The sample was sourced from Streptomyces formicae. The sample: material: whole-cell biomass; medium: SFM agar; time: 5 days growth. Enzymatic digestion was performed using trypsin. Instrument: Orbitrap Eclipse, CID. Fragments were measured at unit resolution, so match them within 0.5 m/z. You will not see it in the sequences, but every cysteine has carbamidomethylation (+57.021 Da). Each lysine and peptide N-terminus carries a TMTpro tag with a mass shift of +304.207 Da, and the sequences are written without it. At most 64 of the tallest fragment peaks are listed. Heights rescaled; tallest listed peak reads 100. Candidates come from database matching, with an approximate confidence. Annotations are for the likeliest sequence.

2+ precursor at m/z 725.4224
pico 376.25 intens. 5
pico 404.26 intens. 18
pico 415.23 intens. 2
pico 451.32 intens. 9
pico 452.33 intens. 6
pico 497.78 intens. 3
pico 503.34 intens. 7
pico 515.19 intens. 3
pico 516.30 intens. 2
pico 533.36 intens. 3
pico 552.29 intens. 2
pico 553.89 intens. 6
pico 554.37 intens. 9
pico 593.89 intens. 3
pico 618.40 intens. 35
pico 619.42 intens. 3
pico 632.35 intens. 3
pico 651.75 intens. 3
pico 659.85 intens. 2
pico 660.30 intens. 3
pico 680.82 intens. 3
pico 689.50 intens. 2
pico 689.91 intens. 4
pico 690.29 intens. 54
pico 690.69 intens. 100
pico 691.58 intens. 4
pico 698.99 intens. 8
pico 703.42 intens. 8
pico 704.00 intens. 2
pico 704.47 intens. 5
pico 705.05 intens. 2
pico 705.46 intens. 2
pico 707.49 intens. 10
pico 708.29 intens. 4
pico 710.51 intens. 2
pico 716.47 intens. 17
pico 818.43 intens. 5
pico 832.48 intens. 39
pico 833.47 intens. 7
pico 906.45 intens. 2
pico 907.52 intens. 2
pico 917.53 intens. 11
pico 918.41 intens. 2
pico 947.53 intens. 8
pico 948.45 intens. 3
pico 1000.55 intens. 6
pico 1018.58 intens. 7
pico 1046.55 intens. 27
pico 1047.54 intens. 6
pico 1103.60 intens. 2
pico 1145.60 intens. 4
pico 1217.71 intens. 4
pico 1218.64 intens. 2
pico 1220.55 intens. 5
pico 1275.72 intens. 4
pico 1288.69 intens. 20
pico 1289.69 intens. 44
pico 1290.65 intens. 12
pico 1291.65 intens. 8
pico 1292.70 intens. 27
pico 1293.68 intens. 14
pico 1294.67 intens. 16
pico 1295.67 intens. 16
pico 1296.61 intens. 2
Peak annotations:
m/z 376.25: a1
m/z 404.26: b1
m/z 415.23: y3-NH3
m/z 503.34: b2
m/z 533.36: y4
m/z 618.40: b3
m/z 619.42: b3 iso1
m/z 632.35: y5
m/z 716.47: p-H2O++
m/z 818.43: b5
m/z 832.48: y7
m/z 833.47: y7 iso1
m/z 917.53: b6
m/z 918.41: b6 iso1
m/z 947.53: y8
m/z 948.45: y8 iso1
m/z 1000.55: b7-H2O
m/z 1018.58: b7
m/z 1046.55: y9
m/z 1047.54: y9 iso1
m/z 1275.72: b9
Best candidate: VVDSLVTWAR (prob. 99%)
Modifications: only the fixed ones | Monoisotopic mass: 1448.8312 Da | Precursor mass error: -0.7 ppm | Explained intensity: 33% | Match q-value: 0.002 | Neutral mass: 1448.830 Da | Termini: one end was not made by the enzyme | Order not shown by the fragments: S4-L5, W8-A9